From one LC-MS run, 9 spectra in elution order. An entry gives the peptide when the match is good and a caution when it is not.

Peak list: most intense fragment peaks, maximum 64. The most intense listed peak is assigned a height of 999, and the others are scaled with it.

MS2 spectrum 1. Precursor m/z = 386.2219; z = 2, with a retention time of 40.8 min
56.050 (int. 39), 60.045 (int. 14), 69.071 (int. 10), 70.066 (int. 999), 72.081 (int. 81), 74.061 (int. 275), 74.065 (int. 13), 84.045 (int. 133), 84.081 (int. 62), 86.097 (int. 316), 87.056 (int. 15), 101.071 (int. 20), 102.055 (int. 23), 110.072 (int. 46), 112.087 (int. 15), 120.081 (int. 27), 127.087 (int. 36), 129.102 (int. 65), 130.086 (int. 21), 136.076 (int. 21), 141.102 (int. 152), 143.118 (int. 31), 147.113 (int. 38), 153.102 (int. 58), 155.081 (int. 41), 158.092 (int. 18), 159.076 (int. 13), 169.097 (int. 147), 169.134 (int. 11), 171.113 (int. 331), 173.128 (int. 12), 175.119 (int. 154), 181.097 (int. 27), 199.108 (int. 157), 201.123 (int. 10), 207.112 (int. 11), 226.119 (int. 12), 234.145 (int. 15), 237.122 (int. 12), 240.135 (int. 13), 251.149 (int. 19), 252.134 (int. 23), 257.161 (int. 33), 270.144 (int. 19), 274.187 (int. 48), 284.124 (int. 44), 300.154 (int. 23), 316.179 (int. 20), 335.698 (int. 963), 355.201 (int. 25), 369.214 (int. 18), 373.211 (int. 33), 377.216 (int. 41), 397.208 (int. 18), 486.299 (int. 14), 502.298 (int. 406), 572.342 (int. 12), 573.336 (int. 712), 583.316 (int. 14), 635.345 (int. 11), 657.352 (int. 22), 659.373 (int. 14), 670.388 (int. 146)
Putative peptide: TPADIVR
ID confidence: leaning, 65%
Not ruled out: TPADLVR [doubtful, 15%]
I/L variants: identical fragment masses.
Peak assignments, taking the likeliest candidate:
m/z 70.066: immonium P
m/z 72.081: immonium V
m/z 74.061: a1
m/z 86.097: immonium L/I
m/z 112.087: immonium R-17
m/z 141.102: internal PA-28
m/z 158.092: y1-17
m/z 169.097: internal PA
m/z 171.113: a2
m/z 175.119: y1
m/z 181.097: b2-18
m/z 199.108: b2
m/z 252.134: b3-18
m/z 257.161: y2-17
m/z 270.144: b3
m/z 274.187: y2
m/z 284.124: internal PAD
m/z 300.154: internal ADI
m/z 335.698: y6^2
m/z 377.216: prec-18^2
m/z 397.208: internal PADI
m/z 502.298: y4
m/z 573.336: y5
m/z 670.388: y6

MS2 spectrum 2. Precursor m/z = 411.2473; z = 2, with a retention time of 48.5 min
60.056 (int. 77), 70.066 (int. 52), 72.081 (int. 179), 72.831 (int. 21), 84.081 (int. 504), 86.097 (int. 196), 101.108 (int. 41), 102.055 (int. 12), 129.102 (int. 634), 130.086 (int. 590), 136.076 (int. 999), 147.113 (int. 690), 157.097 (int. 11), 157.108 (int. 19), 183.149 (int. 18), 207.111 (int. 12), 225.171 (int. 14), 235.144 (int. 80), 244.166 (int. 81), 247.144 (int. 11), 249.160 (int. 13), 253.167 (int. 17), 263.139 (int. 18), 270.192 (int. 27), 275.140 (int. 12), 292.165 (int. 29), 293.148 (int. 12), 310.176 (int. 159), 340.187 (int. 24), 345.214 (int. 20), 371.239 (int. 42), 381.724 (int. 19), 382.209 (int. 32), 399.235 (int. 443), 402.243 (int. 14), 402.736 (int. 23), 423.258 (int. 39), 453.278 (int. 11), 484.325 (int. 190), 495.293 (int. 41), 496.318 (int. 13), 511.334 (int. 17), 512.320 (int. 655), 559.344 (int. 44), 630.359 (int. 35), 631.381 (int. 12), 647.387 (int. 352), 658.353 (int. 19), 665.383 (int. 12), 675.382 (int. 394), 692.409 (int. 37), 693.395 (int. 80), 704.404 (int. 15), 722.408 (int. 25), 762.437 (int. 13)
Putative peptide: unidentified

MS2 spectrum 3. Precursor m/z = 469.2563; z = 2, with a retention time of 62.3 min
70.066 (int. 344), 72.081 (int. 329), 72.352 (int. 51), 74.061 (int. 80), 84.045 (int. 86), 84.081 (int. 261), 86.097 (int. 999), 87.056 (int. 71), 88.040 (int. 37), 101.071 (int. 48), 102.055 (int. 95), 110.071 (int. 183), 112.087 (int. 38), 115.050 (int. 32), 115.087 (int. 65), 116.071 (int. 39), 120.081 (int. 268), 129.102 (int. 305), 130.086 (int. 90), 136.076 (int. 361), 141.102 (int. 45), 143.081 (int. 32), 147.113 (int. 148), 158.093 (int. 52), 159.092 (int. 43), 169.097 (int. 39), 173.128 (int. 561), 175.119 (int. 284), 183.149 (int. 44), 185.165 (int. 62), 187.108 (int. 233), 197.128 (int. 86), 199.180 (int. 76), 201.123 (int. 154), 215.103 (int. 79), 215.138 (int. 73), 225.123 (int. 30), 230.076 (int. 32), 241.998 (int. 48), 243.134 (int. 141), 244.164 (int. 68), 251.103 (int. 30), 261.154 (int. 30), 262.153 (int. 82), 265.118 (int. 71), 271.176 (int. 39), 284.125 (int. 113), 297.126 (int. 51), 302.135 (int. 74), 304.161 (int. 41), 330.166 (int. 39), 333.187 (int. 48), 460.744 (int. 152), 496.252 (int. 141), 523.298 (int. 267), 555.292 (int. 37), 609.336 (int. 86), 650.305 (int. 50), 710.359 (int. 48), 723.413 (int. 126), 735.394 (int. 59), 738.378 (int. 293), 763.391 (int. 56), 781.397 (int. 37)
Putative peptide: DVSIPPGPR
ID confidence: doubtful, 25%
Not ruled out: none in contention
Peak assignments:
m/z 70.066: immonium P
m/z 72.081: immonium V
m/z 86.097: immonium L/I
m/z 88.040: a1
m/z 112.087: immonium R-17
m/z 158.093: y1-17
m/z 173.128: internal SI-28
m/z 175.119: y1
m/z 187.108: a2
m/z 201.123: internal SI
m/z 215.103: b2
m/z 262.153: y5^2
m/z 284.125: b3-18
m/z 302.135: b3
m/z 460.744: prec-17^2
m/z 523.298: y5
m/z 723.413: y7
m/z 763.391: b8

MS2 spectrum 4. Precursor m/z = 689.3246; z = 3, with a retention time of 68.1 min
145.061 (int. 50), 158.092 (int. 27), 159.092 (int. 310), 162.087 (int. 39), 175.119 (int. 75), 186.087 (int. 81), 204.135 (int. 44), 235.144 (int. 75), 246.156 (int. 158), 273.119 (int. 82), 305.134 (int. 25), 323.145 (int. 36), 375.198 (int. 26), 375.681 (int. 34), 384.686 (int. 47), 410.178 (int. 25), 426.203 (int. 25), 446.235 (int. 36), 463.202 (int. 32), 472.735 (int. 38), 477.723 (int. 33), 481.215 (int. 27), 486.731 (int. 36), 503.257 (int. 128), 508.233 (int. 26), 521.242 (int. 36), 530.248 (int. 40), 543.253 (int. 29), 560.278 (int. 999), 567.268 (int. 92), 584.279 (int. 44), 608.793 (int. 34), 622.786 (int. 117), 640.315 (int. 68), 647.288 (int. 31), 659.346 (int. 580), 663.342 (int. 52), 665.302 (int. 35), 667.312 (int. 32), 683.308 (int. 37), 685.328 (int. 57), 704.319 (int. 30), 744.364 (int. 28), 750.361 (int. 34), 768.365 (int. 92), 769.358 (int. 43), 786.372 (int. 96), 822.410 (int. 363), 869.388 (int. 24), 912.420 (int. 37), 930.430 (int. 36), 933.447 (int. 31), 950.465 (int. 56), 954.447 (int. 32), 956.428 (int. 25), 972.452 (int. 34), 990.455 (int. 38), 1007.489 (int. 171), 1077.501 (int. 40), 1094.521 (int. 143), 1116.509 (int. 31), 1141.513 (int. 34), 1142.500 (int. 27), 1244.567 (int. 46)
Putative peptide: no reliable match

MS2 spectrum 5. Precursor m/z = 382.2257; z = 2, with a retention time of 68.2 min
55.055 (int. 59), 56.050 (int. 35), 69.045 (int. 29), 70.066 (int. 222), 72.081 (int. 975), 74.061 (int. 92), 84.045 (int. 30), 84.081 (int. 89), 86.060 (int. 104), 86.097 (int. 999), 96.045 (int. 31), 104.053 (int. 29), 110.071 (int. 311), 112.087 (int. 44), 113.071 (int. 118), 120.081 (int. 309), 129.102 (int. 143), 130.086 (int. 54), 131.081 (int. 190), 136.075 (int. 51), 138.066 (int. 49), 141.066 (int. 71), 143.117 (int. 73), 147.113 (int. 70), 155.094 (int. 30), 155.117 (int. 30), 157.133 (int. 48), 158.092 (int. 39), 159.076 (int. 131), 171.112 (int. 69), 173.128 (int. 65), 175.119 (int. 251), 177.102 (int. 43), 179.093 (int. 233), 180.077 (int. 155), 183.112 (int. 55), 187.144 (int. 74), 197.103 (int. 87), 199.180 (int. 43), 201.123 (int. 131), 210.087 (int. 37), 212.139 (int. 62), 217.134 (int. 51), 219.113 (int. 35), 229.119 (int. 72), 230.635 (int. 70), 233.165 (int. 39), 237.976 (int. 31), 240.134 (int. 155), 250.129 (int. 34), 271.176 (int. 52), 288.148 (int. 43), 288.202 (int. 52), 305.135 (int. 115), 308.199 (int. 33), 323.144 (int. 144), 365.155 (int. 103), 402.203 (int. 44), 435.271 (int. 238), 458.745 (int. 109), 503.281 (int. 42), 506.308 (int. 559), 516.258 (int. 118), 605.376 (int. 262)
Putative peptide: GTVAFLR
ID confidence: fairly confident, 90%
Not ruled out: none in contention
Backbone bonds with an ion: 5 of 6
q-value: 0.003
Order taken from the database: G1-T2
Peak assignments:
m/z 72.081: immonium V
m/z 74.061: immonium T
m/z 86.097: immonium L/I
m/z 112.087: immonium R-17
m/z 120.081: immonium F
m/z 131.081: a2
m/z 141.066: b2-18
m/z 143.117: internal VA-28
m/z 158.092: y1-17
m/z 159.076: b2
m/z 171.112: internal VA
m/z 173.128: internal TV-28
m/z 175.119: y1
m/z 183.112: internal TV-18
m/z 201.123: internal TV
m/z 219.113: internal AF
m/z 240.134: b3-18
m/z 271.176: y2-17
m/z 288.202: y2
m/z 435.271: y3
m/z 506.308: y4
m/z 605.376: y5

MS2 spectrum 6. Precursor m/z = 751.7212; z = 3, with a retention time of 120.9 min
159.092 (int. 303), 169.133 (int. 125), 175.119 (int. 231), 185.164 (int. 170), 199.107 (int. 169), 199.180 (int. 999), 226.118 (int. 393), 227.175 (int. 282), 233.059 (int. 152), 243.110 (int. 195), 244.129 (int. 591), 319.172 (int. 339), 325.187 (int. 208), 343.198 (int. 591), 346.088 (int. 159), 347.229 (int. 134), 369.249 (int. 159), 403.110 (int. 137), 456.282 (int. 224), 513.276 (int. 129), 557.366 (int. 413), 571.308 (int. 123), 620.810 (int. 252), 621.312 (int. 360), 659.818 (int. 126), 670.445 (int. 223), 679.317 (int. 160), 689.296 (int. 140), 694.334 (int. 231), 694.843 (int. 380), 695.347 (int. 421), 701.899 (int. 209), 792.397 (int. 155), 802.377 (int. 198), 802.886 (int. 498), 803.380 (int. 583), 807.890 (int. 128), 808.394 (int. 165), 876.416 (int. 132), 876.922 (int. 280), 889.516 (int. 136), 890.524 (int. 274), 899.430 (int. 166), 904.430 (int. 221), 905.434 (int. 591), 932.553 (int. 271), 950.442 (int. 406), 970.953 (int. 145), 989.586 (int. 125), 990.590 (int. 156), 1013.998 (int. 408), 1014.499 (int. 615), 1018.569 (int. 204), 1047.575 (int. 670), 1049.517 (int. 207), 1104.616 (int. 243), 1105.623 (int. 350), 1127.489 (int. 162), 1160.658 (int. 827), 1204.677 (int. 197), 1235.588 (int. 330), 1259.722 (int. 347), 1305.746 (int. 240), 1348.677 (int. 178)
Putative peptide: unknown

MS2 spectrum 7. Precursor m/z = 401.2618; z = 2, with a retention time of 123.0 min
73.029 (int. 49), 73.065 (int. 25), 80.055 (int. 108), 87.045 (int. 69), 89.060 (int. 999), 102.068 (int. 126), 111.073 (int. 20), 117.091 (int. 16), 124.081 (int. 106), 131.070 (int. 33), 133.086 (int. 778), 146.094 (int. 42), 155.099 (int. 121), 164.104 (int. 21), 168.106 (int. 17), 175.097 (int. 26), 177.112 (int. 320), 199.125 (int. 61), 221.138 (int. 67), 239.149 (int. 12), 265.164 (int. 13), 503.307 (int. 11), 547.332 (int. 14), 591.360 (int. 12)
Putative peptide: no peptide assigned

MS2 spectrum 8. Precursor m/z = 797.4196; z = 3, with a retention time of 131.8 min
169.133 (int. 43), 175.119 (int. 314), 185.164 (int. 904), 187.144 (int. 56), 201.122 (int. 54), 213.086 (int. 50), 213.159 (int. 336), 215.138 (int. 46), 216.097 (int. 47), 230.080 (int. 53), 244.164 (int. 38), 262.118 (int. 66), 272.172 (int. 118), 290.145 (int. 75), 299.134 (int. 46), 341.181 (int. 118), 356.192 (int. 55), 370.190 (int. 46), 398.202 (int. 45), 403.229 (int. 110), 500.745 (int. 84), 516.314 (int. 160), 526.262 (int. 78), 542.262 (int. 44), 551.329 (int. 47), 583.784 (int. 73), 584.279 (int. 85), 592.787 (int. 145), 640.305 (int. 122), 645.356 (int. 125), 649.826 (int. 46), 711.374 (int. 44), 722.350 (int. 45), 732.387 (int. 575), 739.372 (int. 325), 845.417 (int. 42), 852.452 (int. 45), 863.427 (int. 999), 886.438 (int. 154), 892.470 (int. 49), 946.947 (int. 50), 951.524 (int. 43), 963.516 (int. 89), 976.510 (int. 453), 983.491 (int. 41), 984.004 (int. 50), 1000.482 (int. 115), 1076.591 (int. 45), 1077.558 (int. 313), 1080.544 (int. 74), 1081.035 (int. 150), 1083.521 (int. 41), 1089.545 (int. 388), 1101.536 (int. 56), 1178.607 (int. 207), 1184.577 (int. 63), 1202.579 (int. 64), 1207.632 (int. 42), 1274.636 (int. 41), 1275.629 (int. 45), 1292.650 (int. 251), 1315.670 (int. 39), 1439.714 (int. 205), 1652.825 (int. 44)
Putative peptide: LVPDKGQNVFNTTIMSEIIDR
ID confidence: confident, 99%
Not ruled out: none in contention
Backbone bonds with an ion: 15 of 20
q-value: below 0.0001
Order taken from the database: L1-V2, P3-Q7
Peak assignments:
m/z 175.119: y1
m/z 185.164: a2
m/z 187.144: internal TI-28
m/z 213.086: internal PD
m/z 213.159: b2
m/z 215.138: internal TI
m/z 216.097: internal NT
m/z 262.118: internal FN
m/z 290.145: y2
m/z 341.181: internal PDK
m/z 398.202: internal PDKG
m/z 403.229: y3
m/z 516.314: y4
m/z 526.262: internal PDKGQ
m/z 640.305: internal PDKGQN
m/z 645.356: y5
m/z 732.387: y6
m/z 845.417: y7-18
m/z 852.452: b8
m/z 863.427: y7
m/z 951.524: b9
m/z 976.510: y8
m/z 1077.558: y9
m/z 1080.544: y19-18^2
m/z 1081.035: y19-17^2
m/z 1089.545: y19^2
m/z 1178.607: y10
m/z 1274.636: y11-18
m/z 1275.629: y11-17
m/z 1292.650: y11
m/z 1439.714: y12
m/z 1652.825: y14

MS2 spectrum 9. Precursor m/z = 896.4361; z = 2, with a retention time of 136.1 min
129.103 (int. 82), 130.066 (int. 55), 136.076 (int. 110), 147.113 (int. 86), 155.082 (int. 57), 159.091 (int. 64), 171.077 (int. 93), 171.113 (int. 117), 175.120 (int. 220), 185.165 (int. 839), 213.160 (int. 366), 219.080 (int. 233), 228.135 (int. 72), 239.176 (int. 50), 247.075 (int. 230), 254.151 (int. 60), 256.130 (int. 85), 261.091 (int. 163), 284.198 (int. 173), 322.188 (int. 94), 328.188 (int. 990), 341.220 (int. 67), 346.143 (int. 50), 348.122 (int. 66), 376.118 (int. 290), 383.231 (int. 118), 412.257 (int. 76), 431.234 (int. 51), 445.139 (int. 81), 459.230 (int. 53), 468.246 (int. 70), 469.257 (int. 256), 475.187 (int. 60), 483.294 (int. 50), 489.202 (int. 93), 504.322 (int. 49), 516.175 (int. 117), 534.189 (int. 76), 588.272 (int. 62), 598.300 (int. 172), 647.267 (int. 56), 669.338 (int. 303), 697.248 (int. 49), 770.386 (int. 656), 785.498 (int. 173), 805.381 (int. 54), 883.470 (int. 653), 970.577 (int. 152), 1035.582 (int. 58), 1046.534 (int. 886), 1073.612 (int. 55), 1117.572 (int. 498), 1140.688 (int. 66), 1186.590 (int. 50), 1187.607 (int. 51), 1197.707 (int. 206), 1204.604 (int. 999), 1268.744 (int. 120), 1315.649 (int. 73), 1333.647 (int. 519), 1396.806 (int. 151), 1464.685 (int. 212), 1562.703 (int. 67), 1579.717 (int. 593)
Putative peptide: LVDMESAYLTAEFFR
ID confidence: confident, 99%
Not ruled out: none in contention
Backbone bonds with an ion: 13 of 14
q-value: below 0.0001
Order taken from the database: L1-V2
Peak assignments:
m/z 136.076: immonium Y
m/z 175.120: y1
m/z 185.165: a2
m/z 213.160: b2
m/z 219.080: internal DM-28
m/z 247.075: internal DM
m/z 261.091: internal ME
m/z 322.188: y2
m/z 328.188: b3
m/z 346.143: internal VDM
m/z 348.122: internal MES
m/z 376.118: internal DME
m/z 431.234: a4
m/z 459.230: b4
m/z 469.257: y3
m/z 475.187: internal VDME
m/z 588.272: b5
m/z 598.300: y4
m/z 669.338: y5
m/z 770.386: y6
m/z 883.470: y7
m/z 1046.534: y8
m/z 1117.572: y9
m/z 1186.590: y10-18
m/z 1204.604: y10
m/z 1333.647: y11
m/z 1464.685: y12
m/z 1579.717: y13

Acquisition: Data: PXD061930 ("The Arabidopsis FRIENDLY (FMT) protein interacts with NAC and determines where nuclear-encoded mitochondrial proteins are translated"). This one is from Arabidopsis thaliana. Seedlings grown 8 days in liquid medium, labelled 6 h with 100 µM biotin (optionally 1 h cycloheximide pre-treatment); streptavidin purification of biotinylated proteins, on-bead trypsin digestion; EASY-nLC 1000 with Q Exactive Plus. Recorded for this sample: material: seedlings; time: 8 days growth, 6 h biotin labelling; medium: liquid medium; extract: streptavidin-purified biotinylated proteins, on-bead trypsin digest. Enzyme used for proteolysis: trypsin. Acquisition was done on Q Exactive Plus.